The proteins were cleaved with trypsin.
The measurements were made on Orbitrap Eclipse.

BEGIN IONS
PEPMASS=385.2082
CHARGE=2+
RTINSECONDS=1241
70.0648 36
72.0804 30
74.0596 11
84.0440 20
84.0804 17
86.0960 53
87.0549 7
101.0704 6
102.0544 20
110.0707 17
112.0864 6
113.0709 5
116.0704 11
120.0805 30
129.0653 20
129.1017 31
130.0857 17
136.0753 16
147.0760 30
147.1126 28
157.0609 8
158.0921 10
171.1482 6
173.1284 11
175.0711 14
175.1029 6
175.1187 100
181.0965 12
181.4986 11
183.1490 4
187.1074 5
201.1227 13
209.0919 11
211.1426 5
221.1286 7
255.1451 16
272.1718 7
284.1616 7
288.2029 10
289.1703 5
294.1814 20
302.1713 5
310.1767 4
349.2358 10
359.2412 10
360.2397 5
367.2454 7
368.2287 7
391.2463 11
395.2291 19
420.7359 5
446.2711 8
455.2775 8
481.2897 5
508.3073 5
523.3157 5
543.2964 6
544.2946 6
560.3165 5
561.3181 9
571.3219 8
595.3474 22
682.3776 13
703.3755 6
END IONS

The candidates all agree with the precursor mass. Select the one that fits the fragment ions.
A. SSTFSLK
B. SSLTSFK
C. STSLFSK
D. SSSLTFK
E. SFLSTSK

Answer D: SSSLTFK. b and y ions with a match: 4 for A, 5 for B, 2 for C, 7 for D and 2 for E.

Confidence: 0.99
Peak labels:
147.1126  y(1) +K
294.1814  y(2) +F
395.2291  y(3) +T
508.3073  y(4) +L
595.3474  y(5) +S
682.3776  y(6) +S
175.0711  b(2) +SS
129.1017  y(1)-H2O
130.0857  y(1)-NH3
289.1703  y(5)-H2O(2+)
157.0609  b(2)-H2O
147.0760  a(2)
284.1616  internal SLT-H2O
302.1713  internal SLT
74.0596  immonium T
84.0804  immonium K-NH3
86.0960  immonium L/I
120.0805  immonium F